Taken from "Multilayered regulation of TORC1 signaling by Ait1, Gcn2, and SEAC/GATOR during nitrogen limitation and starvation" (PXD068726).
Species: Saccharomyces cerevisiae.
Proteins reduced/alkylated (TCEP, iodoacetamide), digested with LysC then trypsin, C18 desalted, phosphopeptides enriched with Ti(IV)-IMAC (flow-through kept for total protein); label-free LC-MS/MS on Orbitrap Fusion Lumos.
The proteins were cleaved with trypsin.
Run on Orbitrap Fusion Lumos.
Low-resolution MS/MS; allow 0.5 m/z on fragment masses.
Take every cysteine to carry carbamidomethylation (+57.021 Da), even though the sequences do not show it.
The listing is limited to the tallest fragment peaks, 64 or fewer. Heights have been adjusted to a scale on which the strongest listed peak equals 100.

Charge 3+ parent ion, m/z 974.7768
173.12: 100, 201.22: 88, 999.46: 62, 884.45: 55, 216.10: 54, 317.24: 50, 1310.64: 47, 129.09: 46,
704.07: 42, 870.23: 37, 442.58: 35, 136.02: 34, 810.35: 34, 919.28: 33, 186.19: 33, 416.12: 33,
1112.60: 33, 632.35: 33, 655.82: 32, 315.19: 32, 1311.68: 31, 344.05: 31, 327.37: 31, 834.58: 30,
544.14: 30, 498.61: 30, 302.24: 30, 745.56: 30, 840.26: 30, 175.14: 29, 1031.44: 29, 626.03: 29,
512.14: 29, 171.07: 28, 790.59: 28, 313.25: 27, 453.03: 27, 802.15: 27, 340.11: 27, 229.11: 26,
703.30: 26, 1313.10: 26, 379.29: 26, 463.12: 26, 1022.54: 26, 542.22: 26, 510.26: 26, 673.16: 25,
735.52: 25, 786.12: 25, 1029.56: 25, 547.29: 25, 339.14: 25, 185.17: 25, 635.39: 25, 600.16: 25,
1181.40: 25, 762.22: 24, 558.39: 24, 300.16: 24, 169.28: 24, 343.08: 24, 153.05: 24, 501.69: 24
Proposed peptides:
  TVTNVEDLDVAEEVT(ph)DIDHDTVDAAR - probable
Modifications: phosphorylation on T15
Theoretical neutral mass: 2921.2815 Da
Precursor mass error: +9.2 ppm
Cleavages seen: 10 of 25
Protein: Protein IBD2 (IBD2, P53892)
Species: Saccharomyces cerevisiae
Stretches of unproven order: T1-V2, V5-V10, A11-D16, H19-D20, T21-D23
Explained peaks: a2 (173.12), y1 (175.14), b2 (201.22), y2-NH3 (229.11), y3-NH3 (300.16), b3 (302.24), y3 (317.24), b4 (416.12), y6 (632.35), y12-H3PO4++ (655.82), y13-H2O++ (745.56), y15-H3PO4++ (834.58), y8 (884.45), y16++ (919.28), y9 (999.46), y10 (1112.60), y12-H3PO4 (1310.64), y12-H3PO4 isotope (1311.68)